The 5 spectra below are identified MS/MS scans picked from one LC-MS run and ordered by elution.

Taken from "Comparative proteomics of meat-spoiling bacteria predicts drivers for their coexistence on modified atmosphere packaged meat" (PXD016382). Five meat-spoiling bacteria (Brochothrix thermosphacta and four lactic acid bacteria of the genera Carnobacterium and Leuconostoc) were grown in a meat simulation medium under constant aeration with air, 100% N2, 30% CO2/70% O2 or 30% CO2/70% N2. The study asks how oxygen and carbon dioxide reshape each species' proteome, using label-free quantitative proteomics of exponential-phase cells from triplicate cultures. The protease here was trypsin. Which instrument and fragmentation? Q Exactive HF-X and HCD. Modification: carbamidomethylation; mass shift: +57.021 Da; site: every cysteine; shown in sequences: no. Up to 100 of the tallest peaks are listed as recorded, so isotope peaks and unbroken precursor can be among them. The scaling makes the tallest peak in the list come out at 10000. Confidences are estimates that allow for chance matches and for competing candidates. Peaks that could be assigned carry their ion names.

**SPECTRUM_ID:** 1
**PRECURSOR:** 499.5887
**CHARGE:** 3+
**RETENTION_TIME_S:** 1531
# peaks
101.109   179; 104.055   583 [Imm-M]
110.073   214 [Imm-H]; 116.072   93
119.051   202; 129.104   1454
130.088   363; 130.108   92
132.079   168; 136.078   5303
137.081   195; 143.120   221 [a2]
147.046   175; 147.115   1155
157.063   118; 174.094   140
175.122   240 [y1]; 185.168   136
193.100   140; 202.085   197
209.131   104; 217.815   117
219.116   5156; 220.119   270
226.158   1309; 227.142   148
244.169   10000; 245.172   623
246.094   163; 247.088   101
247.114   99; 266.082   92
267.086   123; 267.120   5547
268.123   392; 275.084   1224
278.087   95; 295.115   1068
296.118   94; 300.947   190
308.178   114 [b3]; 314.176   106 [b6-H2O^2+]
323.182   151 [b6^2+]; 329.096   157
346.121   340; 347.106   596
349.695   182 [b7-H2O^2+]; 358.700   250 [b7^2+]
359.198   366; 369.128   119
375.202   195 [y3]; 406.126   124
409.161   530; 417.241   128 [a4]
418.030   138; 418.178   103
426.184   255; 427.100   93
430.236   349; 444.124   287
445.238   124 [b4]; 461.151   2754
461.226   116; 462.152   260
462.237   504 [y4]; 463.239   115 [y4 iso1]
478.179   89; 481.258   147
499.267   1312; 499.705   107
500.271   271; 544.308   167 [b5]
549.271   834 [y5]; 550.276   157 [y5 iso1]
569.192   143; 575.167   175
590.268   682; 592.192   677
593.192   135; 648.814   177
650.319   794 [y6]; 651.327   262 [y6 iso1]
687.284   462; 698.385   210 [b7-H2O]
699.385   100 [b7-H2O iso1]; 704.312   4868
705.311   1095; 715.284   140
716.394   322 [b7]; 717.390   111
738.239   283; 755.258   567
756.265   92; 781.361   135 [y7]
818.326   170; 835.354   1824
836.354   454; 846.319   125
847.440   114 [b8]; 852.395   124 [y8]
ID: GIHHVTAMTSSAER
Assignment confidence: high
Lower-ranked matches: none
Modifications: none | Molecular formula: C61H101N21O21S | Backbone bonds with an ion: 10 of 13 | Species: Carnobacterium maltaromaticum
Probably mixed in: YMNCADPK, 2+, precursor 499.71. Ions: y1 147.12, y2 244.17, b2 295.12, y3 359.20, b3 409.16, y4 430.24, b4 569.19, y5 590.27, y6 704.31, b6 755.26, y7 835.35

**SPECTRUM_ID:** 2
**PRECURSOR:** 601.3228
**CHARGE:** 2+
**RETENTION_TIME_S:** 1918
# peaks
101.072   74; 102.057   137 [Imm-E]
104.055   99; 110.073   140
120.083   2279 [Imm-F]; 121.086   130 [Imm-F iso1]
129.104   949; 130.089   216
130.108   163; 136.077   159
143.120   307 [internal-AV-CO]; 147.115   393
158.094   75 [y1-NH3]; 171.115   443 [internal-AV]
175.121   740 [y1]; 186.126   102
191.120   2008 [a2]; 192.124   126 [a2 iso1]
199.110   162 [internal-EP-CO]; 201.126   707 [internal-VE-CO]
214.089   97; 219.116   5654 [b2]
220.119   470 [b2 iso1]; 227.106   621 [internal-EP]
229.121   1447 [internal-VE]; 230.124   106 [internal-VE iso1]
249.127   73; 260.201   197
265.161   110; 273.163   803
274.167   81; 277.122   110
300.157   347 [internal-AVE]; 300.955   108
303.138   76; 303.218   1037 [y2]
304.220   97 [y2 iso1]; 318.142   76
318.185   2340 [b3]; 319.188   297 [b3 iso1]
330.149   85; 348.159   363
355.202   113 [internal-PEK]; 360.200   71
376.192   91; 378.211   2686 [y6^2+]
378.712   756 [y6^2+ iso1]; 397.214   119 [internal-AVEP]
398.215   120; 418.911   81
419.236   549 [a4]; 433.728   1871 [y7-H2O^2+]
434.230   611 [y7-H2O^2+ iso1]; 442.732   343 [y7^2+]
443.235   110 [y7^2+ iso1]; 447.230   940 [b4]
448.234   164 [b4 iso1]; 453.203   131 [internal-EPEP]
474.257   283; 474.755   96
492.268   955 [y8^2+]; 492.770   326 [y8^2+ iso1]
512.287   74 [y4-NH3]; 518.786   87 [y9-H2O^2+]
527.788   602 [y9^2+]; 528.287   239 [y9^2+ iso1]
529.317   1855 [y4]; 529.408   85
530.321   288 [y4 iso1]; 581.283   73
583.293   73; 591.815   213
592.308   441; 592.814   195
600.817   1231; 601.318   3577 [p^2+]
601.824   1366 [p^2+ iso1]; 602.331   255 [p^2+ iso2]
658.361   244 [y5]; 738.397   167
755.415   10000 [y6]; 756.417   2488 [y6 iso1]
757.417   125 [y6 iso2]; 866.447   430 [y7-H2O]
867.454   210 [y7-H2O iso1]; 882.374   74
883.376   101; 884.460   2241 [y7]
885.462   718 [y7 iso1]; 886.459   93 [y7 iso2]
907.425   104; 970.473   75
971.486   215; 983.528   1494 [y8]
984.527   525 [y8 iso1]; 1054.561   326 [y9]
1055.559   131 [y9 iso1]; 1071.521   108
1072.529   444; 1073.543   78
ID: FAVEPEPEKR
Assignment confidence: very high
Lower-ranked matches: none
Modifications: none | Molecular formula: C54H84N14O17 | Backbone bonds with an ion: 8 of 9 | Species: Carnobacterium maltaromaticum

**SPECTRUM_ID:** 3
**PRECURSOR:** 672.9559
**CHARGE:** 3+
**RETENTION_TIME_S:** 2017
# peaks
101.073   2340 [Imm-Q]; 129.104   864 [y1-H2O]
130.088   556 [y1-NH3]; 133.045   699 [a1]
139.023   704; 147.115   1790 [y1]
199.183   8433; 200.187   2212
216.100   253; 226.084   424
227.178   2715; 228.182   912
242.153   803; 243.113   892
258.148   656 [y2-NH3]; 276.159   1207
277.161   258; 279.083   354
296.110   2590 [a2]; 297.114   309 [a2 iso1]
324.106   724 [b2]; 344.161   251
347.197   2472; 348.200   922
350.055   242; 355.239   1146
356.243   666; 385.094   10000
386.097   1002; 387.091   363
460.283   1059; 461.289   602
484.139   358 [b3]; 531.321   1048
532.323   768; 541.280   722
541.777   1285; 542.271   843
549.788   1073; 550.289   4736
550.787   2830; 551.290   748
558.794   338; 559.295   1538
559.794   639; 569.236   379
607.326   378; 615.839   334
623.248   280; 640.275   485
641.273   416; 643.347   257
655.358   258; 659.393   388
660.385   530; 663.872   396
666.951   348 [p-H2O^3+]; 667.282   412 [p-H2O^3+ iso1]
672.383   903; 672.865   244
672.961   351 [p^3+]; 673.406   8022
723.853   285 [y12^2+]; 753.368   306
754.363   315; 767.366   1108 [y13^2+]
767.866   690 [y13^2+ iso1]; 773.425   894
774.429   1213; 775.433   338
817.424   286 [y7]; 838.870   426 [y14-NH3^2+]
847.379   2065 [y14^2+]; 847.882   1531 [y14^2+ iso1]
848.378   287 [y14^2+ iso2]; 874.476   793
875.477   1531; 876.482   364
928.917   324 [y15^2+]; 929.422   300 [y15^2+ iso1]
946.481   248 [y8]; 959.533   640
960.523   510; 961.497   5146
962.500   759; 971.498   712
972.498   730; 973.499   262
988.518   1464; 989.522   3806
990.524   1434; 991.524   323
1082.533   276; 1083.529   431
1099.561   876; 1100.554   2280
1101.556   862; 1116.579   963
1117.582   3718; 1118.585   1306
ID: CYCSEEELEAERDAQK
Assignment confidence: high
Lower-ranked matches: none
Modifications: only the fixed ones | Molecular formula: C80H125N23O34S2 | Backbone bonds with an ion: 7 of 15 | Species: Carnobacterium maltaromaticum
Probably mixed in: LIQNTNQALAEK, 2+, precursor 671.88. Ions: b2 227.18, y2 276.16, y3 347.20, b3 355.24, y4 460.28, y5 531.32, y7 773.43, y8 874.48, y9 988.52, y10 1116.58

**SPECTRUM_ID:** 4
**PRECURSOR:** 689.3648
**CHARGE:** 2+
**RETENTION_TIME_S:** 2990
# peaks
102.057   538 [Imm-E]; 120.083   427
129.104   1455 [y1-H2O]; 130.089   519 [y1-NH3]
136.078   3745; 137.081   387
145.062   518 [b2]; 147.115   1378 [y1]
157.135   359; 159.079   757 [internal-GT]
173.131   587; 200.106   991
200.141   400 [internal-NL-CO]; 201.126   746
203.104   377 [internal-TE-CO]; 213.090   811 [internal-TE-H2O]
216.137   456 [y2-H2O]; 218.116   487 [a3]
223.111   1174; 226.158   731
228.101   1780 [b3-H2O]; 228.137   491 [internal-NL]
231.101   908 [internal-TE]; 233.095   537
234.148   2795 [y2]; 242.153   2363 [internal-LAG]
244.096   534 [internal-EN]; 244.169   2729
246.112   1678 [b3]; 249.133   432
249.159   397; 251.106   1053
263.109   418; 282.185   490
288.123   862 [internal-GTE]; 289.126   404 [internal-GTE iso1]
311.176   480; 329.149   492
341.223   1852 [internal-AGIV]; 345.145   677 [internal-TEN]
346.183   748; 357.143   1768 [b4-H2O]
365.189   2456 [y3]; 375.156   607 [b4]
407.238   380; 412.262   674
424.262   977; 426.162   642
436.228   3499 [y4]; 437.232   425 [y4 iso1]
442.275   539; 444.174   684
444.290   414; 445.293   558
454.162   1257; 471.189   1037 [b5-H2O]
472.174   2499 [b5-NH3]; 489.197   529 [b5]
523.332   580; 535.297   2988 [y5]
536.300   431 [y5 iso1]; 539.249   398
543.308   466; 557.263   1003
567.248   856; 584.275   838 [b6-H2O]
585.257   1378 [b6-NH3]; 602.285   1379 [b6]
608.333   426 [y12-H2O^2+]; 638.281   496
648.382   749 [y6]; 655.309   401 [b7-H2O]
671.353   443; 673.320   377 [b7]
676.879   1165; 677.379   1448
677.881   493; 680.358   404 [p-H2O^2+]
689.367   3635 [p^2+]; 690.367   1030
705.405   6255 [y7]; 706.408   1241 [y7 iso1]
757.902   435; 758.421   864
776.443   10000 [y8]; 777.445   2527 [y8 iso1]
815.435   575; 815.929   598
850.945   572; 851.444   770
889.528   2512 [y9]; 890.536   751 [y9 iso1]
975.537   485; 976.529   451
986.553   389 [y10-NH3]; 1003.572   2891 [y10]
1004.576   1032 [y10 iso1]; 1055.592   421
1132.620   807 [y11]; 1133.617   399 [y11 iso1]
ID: SGTENLAGIVAMSK
Assignment confidence: very high
Lower-ranked matches: none
Modifications: none | Molecular formula: C57H100N16O21S | Backbone bonds with an ion: 12 of 13 | Species: Carnobacterium maltaromaticum

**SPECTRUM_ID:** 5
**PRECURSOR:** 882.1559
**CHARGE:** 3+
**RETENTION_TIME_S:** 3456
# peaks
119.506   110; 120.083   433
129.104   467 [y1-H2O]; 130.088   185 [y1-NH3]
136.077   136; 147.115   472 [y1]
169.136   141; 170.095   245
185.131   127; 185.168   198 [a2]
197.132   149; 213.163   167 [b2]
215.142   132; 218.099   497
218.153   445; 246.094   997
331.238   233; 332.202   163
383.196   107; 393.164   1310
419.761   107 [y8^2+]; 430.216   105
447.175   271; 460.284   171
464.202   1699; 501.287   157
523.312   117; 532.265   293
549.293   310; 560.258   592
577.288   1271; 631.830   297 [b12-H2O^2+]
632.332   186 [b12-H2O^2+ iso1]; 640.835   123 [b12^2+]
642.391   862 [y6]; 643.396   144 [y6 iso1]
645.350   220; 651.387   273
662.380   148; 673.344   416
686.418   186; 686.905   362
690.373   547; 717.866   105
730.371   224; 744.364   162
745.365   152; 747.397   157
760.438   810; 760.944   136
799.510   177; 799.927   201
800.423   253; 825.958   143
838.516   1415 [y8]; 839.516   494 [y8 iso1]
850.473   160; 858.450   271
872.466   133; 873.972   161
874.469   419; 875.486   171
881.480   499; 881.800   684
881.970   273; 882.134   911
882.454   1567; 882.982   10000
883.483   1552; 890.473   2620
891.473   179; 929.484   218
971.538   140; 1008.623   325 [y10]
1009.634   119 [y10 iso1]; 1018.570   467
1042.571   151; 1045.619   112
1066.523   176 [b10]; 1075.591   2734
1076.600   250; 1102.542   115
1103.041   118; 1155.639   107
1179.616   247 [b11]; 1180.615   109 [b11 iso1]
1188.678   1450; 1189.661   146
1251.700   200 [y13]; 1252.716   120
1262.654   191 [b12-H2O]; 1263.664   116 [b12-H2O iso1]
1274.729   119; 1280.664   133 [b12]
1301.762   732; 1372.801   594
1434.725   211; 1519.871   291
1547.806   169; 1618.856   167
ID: VLSDLGHTDQITIGDAGLPVPEGVLK
Assignment confidence: high
Lower-ranked matches: none
Modifications: none | Molecular formula: C117H194N30O39 | Backbone bonds with an ion: 9 of 25 | Species: Carnobacterium maltaromaticum